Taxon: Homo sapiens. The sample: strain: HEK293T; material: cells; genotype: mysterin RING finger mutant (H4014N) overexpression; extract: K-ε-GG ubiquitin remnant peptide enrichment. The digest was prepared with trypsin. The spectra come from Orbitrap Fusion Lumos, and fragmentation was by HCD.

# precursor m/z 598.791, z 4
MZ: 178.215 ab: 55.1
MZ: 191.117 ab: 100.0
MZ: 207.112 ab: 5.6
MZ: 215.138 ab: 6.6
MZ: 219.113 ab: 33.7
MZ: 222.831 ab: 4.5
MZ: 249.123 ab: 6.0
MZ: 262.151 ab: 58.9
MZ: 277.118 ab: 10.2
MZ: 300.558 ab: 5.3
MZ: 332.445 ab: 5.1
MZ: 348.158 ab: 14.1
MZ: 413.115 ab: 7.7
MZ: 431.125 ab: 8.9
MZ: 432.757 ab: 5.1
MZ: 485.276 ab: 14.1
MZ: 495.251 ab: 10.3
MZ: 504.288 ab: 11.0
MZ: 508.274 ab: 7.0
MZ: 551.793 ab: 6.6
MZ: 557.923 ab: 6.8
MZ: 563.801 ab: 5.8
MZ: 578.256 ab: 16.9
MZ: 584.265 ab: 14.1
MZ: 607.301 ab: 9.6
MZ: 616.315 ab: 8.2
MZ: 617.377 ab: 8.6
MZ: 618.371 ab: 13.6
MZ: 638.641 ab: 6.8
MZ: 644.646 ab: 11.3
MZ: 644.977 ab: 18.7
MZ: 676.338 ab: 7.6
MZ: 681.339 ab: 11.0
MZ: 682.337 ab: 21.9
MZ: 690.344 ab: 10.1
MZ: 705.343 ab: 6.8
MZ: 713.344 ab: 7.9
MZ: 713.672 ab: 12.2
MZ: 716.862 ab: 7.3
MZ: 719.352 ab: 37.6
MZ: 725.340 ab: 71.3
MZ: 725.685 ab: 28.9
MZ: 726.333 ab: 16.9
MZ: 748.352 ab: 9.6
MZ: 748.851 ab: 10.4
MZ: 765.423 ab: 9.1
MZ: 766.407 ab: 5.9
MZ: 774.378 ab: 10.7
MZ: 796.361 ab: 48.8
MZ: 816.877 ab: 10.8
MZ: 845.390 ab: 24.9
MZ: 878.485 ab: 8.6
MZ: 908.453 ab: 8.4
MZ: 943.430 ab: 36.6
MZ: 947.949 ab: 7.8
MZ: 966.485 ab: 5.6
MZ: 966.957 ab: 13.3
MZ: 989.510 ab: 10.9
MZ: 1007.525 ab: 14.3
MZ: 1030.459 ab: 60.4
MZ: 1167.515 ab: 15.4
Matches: {"AFELK(gg)GHSAAVHSFAFSNDSR": "high, 99%"}
Modified residues: a diglycine remnant of ubiquitin on K5
Chemical formula: C105H154N32O33
Explained intensity: 60%
Fragment annotation: {"a2+": 191.117, "y19+++": 725.340, "y9+": 1030.459, "y2+": 262.151, "y7+": 796.361, "y8+": 943.430, "b2+": 219.113, "y16++": 845.390, "y18+++": 682.337, "y17+++ 13C": 644.977, "y5+": 578.256, "y10+": 1167.515, "b3+": 348.158, "y10++": 584.265, "internal-ELK(gg)": 485.276, "y17+++": 644.646, "y15++": 816.877, "y20+++": 774.378, "y14++ 13C": 748.851, "internal-FE": 277.118, "y14++": 748.352, "b13-NH3++": 716.862, "internal-FE-CO": 249.123, "b8-H2O+": 966.485}